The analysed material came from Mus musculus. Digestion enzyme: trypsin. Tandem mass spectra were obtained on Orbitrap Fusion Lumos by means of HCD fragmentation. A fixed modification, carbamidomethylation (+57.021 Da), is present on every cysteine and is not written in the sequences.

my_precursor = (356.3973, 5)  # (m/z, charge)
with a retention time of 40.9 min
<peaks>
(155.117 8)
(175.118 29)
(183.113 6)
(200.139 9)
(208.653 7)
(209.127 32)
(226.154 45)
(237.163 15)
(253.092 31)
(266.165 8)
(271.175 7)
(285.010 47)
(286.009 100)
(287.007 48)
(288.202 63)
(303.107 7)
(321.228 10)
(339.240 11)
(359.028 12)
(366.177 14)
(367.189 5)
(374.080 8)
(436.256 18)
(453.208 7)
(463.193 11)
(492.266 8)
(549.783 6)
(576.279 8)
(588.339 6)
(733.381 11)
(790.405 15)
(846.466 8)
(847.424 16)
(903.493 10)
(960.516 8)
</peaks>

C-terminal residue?
R, arginine.

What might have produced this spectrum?
K(+114.04)PLNIDHLSDDKLR [high]; or KPLNIDHLSDDK(+114.04)LR [very low]

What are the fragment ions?
- 175.118: y1
- 288.202: y2
- 208.653: y3(2+)
- 266.165: y4(2+)
- 733.381: y6
- 846.466: y7
- 492.266: y8(2+)
- 549.783: y9(2+)
- 271.175: y2-NH3
- 200.139: y3-NH3(2+)
- 436.256: b3-NH3
- 366.177: IDH internal
- 453.208: DHLS internal

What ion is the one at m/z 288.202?
mz=288.202; ion=y2; description=the last 2 residues (LR), charge 1+

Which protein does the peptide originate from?
Troponin T, fast skeletal muscle (Tnnt3, Q9QZ47), residues 198 to 211.